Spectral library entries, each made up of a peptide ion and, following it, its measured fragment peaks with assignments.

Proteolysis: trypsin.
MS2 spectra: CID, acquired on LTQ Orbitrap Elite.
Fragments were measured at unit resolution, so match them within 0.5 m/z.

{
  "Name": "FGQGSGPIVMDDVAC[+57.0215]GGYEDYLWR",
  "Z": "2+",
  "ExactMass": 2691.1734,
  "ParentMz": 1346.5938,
  "mz": [474.3, 516.3, 613.4, 637.4, 638.4, 671.3, 708.5, 709.5, 716.6, 726.4, 752.4, 753.5, 757.5, 798.0, 825.5, 826.5, 843.5, 881.5, 882.5, 974.6, 1042.5, 1044.5, 1089.6, 1090.7, 1101.6, 1102.6, 1158.5, 1159.6, 1180.8, 1184.5, 1188.1, 1204.7, 1231.9, 1233.9, 1235.9, 1258.0, 1262.8, 1275.5, 1285.6, 1286.6, 1293.6, 1301.7, 1302.7, 1304.9, 1306.9, 1311.1, 1318.7, 1319.6, 1358.5, 1389.7, 1390.6, 1392.8, 1488.8, 1489.7, 1552.3, 1600.4, 1603.8, 1604.8, 1718.7, 1719.9, 1849.9, 1850.9, 1948.9, 1950.0],
  "ab": [5.8, 7.1, 5.5, 39.9, 12.5, 5.5, 5.8, 6.8, 6.8, 13.1, 19.3, 5.9, 7.4, 6.2, 23.1, 10.6, 10.2, 15.2, 6.6, 15.4, 5.9, 8.0, 7.0, 6.4, 27.3, 9.7, 79.7, 24.2, 21.0, 5.6, 7.5, 15.6, 5.5, 9.6, 13.2, 13.4, 6.8, 8.5, 7.6, 5.7, 13.4, 26.9, 11.7, 11.3, 7.8, 16.2, 57.9, 27.6, 6.0, 100.0, 44.8, 8.5, 46.0, 26.8, 12.1, 8.6, 45.3, 17.3, 37.6, 18.4, 86.4, 44.4, 48.4, 33.0],
  "ion": ["y3", "b6-H2O", "b7-H2O", "y4", "y4+i", "", "", "", "a8", "b8-H2O", "y5", "y5+i", "", "", "b9-H2O", "", "b9", "y6", "y6+i", "b10", "", "y7", "b11", "", "y8", "y8+i", "y9", "y9+i", "y21²⁺", "", "", "b12", "", "", "", "", "", "", "b13-H2O", "", "", "y10-NH3", "y10-NH3+i", "", "", "", "y10", "y10+i", "", "y11", "y11+i", "", "y12", "y12+i", "", "", "y13", "y13+i", "y14", "y14+i", "y15", "y15+i", "y16", "y16+i"]
}
Chance of being right: 0.99